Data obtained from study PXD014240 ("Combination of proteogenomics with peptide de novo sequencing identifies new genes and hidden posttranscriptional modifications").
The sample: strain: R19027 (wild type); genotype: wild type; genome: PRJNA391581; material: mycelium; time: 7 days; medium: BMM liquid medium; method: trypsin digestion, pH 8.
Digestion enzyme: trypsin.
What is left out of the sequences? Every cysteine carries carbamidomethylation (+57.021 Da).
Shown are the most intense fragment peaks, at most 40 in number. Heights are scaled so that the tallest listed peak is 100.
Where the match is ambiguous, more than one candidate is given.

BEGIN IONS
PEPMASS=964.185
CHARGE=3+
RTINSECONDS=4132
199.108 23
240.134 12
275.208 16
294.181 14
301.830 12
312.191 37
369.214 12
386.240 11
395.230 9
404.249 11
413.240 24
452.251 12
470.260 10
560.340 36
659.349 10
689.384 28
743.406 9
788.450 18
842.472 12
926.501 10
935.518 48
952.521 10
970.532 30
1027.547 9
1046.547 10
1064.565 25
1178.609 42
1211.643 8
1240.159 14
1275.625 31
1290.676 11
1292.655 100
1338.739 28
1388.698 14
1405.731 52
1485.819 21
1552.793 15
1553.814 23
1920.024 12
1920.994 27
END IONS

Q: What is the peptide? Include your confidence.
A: TPITGPFKQPTGLFINNEFVEGVEKK
Confidence: 0.99
Next best: nothing close

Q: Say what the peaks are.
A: 1292.655 y11, 1405.731 y12, 935.518 y8, 1178.609 y10, 312.191 b3, 560.340 y5, 1275.625 y11-NH3, 970.532 b9, 689.384 y6, 1338.739 b13, 1920.994 y17, 1064.565 y9, 413.240 b4, 199.108 b2, 1485.819 b14, 788.450 y7, 275.208 y2, 1552.793 y13, 1388.698 y12-NH3, 294.181 b3-H2O, 369.214 int PITG, 452.251 b5-H2O, 842.472 b8, 404.249 y3, 386.240 y3-H2O, 952.521 b9-H2O, 1046.547 y9-H2O, 470.260 b5, 395.230 b4-H2O, 743.406 b14++

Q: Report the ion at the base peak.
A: That peak, m/z 1292.655, is y11: the last 11 residues (NNEFVEGVEKK), charge 1+.

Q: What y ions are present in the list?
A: y2, y3, y5, y6, y7, y8, y9, y10, y11, y12, y13 and y17.

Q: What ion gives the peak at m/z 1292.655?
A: At m/z 1292.655: y11, corresponding to the last 11 residues (NNEFVEGVEKK), charge 1+.

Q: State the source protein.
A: Aldehyde dehydrogenase (SMACR_08869, A0A8S8ZEQ2), residues 11 to 36.